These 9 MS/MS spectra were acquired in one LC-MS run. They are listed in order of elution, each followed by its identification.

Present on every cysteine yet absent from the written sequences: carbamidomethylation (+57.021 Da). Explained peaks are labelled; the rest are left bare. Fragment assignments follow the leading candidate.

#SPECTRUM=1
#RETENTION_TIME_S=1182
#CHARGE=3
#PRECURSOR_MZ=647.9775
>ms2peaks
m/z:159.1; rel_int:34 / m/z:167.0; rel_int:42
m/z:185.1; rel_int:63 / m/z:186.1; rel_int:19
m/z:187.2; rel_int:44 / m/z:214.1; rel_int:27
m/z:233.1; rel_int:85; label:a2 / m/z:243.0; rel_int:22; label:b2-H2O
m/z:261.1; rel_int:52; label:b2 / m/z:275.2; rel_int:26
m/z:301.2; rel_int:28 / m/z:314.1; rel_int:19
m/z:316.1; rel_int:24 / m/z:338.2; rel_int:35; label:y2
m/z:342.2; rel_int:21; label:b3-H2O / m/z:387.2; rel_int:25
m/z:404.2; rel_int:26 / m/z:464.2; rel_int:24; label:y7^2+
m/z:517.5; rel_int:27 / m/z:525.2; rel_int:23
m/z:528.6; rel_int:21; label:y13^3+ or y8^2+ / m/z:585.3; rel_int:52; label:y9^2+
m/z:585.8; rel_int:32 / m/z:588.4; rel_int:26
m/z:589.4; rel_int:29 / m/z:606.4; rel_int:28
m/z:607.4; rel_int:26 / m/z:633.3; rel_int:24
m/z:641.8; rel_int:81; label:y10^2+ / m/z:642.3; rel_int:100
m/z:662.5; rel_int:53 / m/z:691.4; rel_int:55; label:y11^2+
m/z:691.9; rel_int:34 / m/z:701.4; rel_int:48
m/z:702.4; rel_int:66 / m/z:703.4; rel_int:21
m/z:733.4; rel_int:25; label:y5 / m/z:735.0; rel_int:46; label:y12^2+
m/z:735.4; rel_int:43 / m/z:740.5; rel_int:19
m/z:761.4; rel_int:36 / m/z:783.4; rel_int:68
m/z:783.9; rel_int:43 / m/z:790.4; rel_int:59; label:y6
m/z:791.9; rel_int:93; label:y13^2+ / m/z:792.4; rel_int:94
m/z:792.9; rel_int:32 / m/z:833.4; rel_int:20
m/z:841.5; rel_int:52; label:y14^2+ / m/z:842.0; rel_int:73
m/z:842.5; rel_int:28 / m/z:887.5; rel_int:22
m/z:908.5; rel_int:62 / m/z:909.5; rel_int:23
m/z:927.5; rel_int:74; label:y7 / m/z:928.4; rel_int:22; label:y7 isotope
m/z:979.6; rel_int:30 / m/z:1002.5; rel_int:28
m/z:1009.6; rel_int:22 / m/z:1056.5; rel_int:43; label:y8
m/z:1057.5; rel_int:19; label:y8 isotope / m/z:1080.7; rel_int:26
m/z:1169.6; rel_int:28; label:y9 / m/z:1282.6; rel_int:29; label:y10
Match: EMVNSVLLEHGHEEYR
Posterior probability: 0.99
Other candidates: none
Precursor error: +2.9 ppm | Precursor neutral mass: 1940.911 Da | Order not shown by the fragments: E1-M2, H12-E14, Y15-R16

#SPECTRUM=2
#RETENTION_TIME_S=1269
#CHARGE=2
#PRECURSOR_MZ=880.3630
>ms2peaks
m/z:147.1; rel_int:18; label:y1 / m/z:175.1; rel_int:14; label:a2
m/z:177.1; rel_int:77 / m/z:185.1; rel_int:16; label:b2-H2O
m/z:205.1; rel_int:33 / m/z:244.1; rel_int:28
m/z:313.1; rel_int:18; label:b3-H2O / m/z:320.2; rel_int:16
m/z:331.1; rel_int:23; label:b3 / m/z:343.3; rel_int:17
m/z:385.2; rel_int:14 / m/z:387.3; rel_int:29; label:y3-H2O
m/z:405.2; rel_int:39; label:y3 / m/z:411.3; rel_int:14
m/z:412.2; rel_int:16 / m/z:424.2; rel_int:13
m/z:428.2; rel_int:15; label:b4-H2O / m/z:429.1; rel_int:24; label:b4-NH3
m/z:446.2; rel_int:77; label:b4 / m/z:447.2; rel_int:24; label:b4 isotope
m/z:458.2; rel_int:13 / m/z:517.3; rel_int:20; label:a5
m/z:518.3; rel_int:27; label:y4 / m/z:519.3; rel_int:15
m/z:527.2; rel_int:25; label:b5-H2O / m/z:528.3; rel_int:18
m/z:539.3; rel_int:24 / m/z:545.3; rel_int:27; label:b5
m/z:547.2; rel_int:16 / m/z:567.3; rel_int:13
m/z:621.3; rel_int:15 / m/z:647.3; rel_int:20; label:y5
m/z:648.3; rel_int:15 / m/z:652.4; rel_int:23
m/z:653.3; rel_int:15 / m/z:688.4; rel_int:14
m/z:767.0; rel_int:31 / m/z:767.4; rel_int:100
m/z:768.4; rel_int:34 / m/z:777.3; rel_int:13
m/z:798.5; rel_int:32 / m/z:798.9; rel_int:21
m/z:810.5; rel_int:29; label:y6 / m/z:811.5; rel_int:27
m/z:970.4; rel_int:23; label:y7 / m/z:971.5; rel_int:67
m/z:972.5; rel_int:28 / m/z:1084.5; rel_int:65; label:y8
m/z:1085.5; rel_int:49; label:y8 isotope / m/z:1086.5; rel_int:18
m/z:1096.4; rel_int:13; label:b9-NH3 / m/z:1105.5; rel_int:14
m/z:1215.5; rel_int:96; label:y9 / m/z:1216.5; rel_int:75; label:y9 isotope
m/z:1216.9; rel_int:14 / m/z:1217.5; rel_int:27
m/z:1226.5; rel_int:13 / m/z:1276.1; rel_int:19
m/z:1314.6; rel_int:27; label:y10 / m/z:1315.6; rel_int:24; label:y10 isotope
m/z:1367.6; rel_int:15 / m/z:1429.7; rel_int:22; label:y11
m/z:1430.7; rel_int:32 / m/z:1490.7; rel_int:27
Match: DSQDVMNCYEIEEK
Posterior probability: 0.99
Other candidates: none
Precursor error: +2.1 ppm | Precursor neutral mass: 1758.711 Da | Order not shown by the fragments: D1-Q3

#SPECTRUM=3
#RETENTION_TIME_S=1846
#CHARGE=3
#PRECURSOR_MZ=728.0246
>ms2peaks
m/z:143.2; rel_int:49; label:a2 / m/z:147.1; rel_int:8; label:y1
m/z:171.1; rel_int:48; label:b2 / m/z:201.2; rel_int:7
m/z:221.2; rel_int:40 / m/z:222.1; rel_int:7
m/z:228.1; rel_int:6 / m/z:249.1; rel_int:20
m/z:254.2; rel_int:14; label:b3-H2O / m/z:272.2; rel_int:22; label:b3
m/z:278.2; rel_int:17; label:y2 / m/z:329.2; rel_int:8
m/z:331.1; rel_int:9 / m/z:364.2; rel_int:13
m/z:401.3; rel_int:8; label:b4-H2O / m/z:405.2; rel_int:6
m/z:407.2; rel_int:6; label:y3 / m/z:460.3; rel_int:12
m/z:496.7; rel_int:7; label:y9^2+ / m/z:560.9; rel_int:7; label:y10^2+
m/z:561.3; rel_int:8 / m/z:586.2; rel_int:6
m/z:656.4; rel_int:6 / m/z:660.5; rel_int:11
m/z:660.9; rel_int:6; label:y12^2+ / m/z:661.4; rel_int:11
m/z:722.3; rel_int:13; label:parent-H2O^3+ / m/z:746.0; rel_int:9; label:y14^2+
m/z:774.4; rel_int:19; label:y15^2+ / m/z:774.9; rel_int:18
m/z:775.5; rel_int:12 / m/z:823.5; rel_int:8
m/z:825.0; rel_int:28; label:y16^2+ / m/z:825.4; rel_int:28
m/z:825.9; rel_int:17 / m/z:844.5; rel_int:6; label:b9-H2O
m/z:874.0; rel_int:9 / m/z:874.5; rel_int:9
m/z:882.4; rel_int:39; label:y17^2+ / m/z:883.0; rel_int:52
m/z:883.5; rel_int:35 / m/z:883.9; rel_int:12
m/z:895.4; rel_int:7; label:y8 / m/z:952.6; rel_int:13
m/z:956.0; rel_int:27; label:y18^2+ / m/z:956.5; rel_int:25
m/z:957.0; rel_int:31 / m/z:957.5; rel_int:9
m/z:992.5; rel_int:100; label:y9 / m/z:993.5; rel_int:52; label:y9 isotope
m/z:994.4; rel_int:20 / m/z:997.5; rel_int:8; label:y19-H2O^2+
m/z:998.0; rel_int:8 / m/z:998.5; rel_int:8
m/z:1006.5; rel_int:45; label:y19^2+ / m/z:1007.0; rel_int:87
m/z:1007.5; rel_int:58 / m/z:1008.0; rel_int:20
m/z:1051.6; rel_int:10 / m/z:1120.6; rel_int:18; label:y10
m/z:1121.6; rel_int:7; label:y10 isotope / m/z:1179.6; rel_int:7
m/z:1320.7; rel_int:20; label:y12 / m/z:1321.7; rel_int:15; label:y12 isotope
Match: AVTFDTGGISLKPGANMDEMK
Posterior probability: 0.99
Other candidates: none
Precursor error: +3.4 ppm | Precursor neutral mass: 2181.052 Da | Order not shown by the fragments: A1-V2, G8-I9, S10-L11, G14-D18

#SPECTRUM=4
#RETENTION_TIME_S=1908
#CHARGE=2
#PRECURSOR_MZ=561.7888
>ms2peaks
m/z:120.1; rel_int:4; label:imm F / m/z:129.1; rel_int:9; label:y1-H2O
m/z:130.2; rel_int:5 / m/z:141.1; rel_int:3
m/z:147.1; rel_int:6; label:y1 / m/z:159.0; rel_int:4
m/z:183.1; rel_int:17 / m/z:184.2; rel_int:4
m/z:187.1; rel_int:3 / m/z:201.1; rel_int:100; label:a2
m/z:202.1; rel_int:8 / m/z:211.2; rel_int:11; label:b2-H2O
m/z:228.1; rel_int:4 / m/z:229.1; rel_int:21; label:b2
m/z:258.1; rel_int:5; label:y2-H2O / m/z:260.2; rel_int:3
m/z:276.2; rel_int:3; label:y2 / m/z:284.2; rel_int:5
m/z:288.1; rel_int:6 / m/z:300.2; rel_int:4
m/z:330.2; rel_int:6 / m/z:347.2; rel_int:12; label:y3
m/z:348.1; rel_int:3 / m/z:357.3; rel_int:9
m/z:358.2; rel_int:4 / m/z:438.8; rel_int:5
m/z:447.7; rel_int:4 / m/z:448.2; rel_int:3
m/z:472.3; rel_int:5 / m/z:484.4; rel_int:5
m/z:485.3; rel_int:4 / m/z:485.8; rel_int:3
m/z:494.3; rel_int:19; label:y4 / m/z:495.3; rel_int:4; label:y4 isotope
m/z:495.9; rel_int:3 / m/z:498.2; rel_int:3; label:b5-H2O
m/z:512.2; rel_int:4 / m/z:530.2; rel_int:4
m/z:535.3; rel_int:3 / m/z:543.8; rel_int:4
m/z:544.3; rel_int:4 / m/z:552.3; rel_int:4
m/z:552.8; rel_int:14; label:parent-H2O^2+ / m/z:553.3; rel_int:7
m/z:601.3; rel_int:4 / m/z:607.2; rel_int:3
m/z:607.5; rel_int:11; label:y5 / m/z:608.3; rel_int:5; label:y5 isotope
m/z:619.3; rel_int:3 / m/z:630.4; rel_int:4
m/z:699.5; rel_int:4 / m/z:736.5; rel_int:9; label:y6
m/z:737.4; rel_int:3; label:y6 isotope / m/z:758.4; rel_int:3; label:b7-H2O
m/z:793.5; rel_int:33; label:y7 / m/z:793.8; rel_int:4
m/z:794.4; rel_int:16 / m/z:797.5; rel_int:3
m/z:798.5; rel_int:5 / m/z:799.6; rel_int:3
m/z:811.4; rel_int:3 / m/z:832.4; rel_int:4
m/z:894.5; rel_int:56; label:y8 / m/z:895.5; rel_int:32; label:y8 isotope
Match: DLTGELFAEK
Posterior probability: 0.99
Other candidates: none
Precursor error: +2.3 ppm | Precursor neutral mass: 1121.563 Da | Order not shown by the fragments: D1-L2

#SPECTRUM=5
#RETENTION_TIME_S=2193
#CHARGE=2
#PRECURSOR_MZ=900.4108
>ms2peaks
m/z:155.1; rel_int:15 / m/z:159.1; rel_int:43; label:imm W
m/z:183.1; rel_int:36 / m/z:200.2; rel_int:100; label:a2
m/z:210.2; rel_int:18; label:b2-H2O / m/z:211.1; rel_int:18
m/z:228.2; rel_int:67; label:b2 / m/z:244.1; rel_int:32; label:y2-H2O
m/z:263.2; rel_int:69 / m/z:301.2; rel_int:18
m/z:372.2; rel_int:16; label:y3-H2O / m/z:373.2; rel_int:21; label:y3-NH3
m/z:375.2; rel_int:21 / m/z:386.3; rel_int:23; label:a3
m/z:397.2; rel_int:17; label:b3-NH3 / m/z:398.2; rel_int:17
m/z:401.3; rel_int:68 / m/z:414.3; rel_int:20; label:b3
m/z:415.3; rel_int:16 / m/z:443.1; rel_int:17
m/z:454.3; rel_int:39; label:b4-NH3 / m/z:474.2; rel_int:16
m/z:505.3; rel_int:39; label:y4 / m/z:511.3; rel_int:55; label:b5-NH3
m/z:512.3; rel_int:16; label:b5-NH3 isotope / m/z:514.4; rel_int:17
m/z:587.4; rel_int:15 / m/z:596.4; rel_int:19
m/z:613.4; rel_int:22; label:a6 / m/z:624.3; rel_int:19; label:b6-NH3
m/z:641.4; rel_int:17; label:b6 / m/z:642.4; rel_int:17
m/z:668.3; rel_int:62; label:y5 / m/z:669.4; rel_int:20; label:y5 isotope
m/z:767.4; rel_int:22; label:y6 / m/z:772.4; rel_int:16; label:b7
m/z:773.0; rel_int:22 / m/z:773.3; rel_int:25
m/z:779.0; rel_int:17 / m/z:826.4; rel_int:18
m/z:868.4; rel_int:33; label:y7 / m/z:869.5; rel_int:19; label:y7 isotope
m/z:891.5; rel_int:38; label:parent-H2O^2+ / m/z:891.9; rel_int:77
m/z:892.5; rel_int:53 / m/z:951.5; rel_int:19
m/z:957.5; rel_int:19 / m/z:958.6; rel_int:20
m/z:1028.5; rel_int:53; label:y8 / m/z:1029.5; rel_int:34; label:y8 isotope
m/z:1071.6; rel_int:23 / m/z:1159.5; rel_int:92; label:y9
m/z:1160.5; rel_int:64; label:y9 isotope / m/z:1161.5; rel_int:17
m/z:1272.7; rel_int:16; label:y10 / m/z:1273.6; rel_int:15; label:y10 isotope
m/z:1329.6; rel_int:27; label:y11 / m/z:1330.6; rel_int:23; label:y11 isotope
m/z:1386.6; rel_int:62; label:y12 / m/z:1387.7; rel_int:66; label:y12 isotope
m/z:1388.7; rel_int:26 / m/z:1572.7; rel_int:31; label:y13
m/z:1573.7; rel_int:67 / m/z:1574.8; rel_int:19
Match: QVWGGIMCTVYDQDK
Posterior probability: 0.99
Other candidates: none
Precursor error: +2.9 ppm | Precursor neutral mass: 1798.807 Da | Order not shown by the fragments: Q1-V2, D12-K15

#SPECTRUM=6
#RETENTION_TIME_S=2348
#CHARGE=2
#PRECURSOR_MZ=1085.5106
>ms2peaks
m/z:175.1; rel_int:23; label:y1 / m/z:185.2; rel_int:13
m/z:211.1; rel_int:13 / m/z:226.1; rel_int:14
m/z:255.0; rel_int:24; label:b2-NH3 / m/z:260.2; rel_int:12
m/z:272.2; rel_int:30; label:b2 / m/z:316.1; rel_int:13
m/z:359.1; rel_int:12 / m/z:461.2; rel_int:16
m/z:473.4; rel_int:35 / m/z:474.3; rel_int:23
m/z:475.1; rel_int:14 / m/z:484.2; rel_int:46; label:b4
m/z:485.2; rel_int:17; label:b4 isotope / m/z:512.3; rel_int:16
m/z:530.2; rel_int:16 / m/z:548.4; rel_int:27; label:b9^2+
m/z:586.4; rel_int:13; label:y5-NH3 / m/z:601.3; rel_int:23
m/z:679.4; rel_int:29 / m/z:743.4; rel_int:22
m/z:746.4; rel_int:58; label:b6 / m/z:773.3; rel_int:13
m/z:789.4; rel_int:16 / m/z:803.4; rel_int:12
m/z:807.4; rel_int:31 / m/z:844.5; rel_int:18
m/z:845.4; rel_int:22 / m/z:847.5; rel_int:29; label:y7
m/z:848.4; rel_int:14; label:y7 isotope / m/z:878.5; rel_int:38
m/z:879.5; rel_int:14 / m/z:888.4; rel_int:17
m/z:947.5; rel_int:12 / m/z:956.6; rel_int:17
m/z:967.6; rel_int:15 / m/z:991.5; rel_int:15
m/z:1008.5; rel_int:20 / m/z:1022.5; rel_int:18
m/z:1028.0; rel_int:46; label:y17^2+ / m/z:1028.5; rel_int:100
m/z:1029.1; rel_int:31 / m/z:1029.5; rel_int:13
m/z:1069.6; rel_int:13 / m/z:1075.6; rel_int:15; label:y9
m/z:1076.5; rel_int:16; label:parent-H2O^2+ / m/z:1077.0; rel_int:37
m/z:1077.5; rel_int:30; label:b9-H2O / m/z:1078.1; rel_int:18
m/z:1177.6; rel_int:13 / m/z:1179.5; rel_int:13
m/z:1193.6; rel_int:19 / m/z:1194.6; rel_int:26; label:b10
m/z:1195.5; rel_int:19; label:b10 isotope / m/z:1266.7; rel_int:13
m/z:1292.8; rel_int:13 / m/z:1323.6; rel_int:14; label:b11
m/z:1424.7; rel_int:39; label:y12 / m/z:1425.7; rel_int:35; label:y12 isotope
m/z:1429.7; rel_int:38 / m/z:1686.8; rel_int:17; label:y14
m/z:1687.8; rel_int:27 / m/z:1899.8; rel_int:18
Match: DRPDFDYEGVEFPVEISR
Posterior probability: 0.90
Other candidates: none
Precursor error: +2.4 ppm | Precursor neutral mass: 2169.007 Da | Order not shown by the fragments: P3-D4, F5-D6, Y7-G9, F12-S17

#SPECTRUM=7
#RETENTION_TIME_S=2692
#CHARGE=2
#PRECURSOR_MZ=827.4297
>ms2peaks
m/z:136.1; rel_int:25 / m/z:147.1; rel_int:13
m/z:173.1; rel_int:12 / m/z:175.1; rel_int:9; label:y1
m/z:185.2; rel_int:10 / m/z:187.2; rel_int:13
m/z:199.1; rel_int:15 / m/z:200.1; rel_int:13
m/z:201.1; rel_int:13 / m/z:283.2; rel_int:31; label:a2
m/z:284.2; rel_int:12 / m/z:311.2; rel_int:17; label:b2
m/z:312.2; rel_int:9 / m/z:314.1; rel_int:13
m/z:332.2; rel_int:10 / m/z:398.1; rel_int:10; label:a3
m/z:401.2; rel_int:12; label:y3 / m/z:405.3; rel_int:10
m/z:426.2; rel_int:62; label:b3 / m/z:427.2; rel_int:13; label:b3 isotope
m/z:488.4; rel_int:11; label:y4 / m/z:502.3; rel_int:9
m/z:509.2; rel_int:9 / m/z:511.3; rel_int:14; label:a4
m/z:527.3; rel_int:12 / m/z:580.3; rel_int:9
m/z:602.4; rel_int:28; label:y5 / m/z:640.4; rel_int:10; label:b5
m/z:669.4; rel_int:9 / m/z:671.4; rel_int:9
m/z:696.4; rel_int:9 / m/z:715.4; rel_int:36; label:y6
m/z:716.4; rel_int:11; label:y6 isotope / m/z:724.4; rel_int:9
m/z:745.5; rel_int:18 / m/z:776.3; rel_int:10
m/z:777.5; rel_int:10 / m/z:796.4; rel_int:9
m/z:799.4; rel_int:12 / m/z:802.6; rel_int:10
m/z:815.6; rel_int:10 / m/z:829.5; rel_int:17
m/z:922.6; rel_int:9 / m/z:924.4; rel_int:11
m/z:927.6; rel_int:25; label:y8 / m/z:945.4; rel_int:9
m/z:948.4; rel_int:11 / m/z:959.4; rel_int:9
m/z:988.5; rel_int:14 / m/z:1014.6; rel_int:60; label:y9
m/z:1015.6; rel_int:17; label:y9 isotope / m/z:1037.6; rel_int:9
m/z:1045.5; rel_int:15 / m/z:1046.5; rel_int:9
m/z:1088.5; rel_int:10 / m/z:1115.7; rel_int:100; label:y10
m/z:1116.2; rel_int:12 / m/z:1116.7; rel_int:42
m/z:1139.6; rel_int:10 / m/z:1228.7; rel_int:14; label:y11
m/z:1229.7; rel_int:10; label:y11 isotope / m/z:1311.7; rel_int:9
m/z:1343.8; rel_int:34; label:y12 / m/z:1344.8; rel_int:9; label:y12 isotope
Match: YFDITSVLINSPER
Posterior probability: 0.99
Other candidates: none
Precursor error: +2.3 ppm | Precursor neutral mass: 1652.845 Da | Order not shown by the fragments: Y1-F2, V7-L8, P12-E13

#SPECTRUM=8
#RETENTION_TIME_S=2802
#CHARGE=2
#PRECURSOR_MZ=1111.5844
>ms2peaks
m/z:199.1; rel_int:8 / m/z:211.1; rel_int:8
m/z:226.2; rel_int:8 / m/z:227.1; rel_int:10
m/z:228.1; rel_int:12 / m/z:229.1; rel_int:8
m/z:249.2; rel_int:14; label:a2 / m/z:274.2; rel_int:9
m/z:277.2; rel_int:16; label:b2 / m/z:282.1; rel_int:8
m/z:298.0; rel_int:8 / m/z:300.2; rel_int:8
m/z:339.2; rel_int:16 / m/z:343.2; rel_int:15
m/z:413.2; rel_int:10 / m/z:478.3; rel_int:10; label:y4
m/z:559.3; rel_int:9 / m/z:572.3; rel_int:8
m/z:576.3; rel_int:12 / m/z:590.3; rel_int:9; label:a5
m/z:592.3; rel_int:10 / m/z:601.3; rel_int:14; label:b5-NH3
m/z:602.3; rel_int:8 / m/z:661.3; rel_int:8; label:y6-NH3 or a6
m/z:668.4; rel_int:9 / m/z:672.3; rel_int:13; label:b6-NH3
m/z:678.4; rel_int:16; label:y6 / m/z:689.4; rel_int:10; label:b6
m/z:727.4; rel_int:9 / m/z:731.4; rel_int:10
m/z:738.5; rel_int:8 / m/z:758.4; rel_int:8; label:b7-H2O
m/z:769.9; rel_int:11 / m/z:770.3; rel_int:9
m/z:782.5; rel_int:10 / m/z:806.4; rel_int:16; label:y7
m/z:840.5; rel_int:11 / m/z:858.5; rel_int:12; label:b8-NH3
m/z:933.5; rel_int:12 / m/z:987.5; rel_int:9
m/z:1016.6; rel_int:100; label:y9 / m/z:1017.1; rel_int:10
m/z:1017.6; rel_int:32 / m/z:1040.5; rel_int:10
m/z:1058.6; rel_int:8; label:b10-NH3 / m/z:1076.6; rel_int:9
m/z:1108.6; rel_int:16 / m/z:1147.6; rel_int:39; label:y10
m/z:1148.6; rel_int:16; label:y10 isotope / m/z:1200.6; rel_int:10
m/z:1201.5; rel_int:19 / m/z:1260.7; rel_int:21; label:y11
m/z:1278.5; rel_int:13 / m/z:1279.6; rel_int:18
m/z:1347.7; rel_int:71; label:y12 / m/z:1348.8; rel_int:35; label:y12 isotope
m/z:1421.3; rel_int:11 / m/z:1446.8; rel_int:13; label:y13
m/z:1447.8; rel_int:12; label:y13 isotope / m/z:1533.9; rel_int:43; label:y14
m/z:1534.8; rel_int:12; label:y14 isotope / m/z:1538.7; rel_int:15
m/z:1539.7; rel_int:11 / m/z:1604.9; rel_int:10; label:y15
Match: IYLNNASVSLMPIQSIEAMK
Posterior probability: 0.99
Other candidates: none
Precursor error: +2.5 ppm | Precursor neutral mass: 2221.154 Da | Order not shown by the fragments: I1-Y2, L3-N5, P12-I13, S15-I16, E17-K20

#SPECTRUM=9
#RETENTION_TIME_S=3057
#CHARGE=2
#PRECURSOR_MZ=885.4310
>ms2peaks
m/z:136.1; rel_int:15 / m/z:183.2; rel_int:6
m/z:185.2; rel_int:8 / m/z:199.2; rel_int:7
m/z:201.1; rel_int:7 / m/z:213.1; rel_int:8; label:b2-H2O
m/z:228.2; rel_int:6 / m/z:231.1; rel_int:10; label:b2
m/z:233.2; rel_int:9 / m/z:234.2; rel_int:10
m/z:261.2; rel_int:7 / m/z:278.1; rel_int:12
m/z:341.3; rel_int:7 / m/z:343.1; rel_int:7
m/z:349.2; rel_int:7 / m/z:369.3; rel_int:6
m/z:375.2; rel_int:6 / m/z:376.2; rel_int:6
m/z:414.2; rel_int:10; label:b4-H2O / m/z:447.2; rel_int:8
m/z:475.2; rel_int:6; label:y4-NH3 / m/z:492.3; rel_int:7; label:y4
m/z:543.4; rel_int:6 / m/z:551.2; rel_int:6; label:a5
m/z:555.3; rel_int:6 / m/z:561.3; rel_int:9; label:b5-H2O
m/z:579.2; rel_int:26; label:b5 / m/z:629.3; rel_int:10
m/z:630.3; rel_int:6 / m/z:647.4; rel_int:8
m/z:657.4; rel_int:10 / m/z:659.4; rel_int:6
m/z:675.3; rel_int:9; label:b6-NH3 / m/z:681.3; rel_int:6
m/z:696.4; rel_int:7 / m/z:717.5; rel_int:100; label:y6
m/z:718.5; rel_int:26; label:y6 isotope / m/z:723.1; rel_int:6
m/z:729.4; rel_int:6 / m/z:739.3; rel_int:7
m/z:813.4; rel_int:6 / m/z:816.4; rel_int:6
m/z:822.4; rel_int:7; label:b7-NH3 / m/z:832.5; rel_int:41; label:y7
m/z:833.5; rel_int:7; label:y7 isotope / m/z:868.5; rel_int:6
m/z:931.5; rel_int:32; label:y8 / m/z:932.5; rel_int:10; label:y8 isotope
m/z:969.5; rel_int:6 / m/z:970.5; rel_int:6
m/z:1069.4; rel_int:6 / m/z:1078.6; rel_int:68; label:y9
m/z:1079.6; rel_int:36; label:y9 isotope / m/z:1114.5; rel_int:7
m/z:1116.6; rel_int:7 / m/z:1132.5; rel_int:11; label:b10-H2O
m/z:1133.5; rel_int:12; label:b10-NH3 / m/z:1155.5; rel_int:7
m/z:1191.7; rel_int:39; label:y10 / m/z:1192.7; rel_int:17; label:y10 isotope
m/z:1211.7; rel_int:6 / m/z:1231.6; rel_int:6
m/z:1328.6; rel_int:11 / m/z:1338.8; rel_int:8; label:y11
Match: DDSNFLFVDPQGFLR
Posterior probability: 0.99
Other candidates: none
Precursor error: +3.0 ppm | Precursor neutral mass: 1768.847 Da | Order not shown by the fragments: S3-N4, P10-Q11, G12-R15

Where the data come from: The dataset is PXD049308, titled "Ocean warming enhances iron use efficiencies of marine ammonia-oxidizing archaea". The material is from Nitrosopumilus maritimus SCM1. Sample conditions: strain: SCM1; material: whole cells; medium: trace metal clean medium with 1 mM ammonia. Proteins were subjected to digestion with trypsin. Mass spectrometer: Orbitrap Fusion. Fragments were measured at unit resolution, so match them within 0.5 m/z.